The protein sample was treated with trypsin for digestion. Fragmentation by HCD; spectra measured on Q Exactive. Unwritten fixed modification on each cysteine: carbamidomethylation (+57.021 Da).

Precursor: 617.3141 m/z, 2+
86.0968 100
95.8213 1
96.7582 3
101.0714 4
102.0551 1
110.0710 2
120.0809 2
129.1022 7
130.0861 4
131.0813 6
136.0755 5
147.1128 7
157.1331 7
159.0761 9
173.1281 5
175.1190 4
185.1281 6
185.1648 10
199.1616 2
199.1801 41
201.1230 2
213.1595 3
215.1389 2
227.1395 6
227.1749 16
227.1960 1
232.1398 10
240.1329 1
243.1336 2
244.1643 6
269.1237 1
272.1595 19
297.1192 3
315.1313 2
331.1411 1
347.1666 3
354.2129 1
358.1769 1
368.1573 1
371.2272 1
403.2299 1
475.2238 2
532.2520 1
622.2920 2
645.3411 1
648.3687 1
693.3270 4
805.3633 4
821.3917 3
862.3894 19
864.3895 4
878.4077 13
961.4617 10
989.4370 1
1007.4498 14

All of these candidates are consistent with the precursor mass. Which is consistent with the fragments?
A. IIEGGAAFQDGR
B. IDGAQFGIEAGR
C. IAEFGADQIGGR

A, i.e. IIEGGAAFQDGR.

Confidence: 99%
Ions assigned: [(175.12, "y1"), (232.14, "y2"), (347.17, "y3"), (475.22, "y4"), (622.29, "y5"), (693.33, "y6"), (821.39, "y8"), (878.41, "y9"), (1007.45, "y10"), (227.17, "b2"), (989.44, "y10-H2O"), (199.18, "a2"), (215.14, "internal IE-CO"), (243.13, "internal IE"), (315.13, "internal EGGA"), (86.10, "imm(L/I)"), (101.07, "imm(Q)"), (102.06, "imm(E)"), (120.08, "imm(F)")]